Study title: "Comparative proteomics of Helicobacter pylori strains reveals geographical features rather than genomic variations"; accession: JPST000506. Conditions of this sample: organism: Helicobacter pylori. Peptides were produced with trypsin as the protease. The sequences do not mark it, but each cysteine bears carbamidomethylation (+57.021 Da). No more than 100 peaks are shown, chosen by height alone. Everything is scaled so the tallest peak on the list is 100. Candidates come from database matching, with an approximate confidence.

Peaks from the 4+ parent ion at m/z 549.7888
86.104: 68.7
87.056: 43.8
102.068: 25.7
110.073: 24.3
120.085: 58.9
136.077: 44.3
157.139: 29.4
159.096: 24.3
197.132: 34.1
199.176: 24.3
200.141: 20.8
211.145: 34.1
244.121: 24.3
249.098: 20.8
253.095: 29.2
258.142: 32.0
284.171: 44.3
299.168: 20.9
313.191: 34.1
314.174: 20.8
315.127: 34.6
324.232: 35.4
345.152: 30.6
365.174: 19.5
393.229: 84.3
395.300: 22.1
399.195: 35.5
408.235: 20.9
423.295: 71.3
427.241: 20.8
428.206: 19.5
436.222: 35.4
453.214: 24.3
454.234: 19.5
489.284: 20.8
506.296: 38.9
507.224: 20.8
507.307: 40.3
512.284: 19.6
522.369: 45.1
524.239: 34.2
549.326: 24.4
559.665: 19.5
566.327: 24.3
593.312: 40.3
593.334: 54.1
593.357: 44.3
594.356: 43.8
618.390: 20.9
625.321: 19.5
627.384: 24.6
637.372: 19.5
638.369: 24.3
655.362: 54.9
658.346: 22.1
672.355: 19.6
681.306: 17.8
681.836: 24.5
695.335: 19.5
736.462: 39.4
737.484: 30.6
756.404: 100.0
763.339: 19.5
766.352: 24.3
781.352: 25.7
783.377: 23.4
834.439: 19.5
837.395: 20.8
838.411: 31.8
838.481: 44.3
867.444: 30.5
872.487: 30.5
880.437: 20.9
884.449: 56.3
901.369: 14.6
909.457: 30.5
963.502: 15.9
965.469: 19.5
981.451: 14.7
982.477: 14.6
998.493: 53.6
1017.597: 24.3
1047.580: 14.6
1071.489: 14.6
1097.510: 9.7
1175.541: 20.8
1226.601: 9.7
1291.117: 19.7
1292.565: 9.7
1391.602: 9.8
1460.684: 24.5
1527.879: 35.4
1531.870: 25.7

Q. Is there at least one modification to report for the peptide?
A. The answer is no.

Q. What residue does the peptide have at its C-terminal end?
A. K (lysine).

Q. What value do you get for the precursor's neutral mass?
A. 2195.126 Da = 4 × (m/z − 1.00728).

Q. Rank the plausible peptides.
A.
- VPLLVVDVWEHAYYIDHK 0.99

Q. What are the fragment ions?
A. 423.295 b4, 522.369 b5, 136.077 imm(Y), 284.171 y2, 736.462 b7, 399.195 y3, 197.132 b2, 838.411 y6, 909.457 y7, 1460.684 y11, 110.073 imm(H), 395.300 a4, 1175.541 y9, 512.284 y4, 681.306 y10 2+